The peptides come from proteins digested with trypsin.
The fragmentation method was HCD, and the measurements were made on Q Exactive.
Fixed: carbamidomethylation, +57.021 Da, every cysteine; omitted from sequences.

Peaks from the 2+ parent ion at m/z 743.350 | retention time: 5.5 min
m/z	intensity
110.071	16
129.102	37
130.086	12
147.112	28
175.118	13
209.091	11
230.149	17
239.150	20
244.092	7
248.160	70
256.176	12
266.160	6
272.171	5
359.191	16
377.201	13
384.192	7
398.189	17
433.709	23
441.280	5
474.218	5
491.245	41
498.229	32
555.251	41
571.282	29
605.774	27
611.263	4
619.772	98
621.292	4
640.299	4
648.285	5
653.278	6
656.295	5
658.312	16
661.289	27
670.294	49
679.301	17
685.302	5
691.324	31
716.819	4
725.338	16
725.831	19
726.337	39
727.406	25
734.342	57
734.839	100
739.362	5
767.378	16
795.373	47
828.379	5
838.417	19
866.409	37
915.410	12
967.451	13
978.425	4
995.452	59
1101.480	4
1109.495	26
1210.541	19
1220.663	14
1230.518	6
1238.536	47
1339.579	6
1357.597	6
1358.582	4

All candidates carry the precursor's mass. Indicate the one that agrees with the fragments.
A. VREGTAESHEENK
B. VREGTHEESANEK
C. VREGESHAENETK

VREGESHAENETK (C). Looking at matched b and y ions, we get 8 for A, 8 for B and 24 for C.

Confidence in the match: high, 99%
Annotated peaks: 147.112 is y1 | 248.160 is y2 | 377.201 is y3 | 491.245 is y4 | 691.324 is y6 | 828.379 is y7 | 915.410 is y8 | 1101.480 is y10 | 1230.518 is y11 | 256.176 is b2 | 571.282 is b5 | 658.312 is b6 | 795.373 is b7 | 398.189 is b7++ | 866.409 is b8 | 433.709 is b8++ | 995.452 is b9 | 498.229 is b9++ | 1109.495 is b10 | 555.251 is b10++ | 1238.536 is b11 | 619.772 is b11++ | 1339.579 is b12 | 670.294 is b12++ | 129.102 is y1-H2O | 130.086 is y1-NH3 | 230.149 is y2-H2O | 359.191 is y3-H2O | 474.218 is y4-NH3 | 685.302 is y12-NH3++ | 239.150 is b2-NH3 | 640.299 is b6-H2O | 978.425 is b9-NH3 | 611.263 is b11-NH3++ | 661.289 is b12-H2O++ | 767.378 is a7 | 838.417 is a8 | 967.451 is a9 | 1210.541 is a11 | 734.342 is p-H2O++ | 734.839 is p-NH3++ | 244.092 is int EN | 110.071 is imm. H